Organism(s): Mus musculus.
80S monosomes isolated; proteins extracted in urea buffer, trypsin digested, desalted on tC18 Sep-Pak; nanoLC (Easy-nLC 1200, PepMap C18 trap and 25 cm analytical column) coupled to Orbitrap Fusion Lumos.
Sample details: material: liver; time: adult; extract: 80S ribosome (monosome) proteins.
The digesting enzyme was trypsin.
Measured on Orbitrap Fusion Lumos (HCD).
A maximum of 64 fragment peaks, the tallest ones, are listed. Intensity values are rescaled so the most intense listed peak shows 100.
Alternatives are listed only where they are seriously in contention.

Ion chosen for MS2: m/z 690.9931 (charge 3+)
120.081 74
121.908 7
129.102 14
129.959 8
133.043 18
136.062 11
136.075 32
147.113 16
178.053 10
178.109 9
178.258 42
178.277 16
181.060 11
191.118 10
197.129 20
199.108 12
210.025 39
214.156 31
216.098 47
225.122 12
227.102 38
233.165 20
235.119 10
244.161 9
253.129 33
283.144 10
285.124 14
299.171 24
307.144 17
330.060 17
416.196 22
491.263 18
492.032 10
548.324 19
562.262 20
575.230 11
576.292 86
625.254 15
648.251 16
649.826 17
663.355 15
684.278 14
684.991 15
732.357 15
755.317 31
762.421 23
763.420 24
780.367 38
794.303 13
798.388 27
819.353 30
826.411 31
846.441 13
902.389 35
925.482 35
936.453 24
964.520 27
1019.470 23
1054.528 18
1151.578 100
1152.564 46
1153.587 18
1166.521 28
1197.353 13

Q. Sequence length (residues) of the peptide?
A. The peptide is 17 residues long.

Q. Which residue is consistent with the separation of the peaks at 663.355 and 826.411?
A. Measured gap 163.056 versus residue mass 163.063: a match to tyrosine (Y).

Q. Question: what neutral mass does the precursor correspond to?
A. The calculation (m/z − 1.00728) × 3 returns 2069.957 Da.

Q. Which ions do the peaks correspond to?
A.
y1 +K: 147.113
y2 +C[+57.0215]: 307.144
y4 +KI: 548.324
y5 +D: 663.355
y6 +Y: 826.411
y7 +V: 925.482
y8 +E: 1054.528
y9 +P: 1151.578
y9(2+): 576.292
y10(2+) +F: 649.826
b3 +QLG: 299.171
y1-H2O: 129.102
b2-NH3: 225.122
b6-H2O: 684.278
b7-H2O: 755.317
b8-H2O: 902.389
a2: 214.156
p-H2O(3+): 684.991
PE-CO internal: 199.108
PE internal: 227.102
PEVYDK internal: 732.357
Imm-F: 120.081
Imm-C(cam): 133.043
Imm-Y: 136.075

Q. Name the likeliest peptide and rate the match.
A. QLGC[+57.0215]QDAFPEVYDKIC[+57.0215]K (0.99)

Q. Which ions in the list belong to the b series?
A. b3.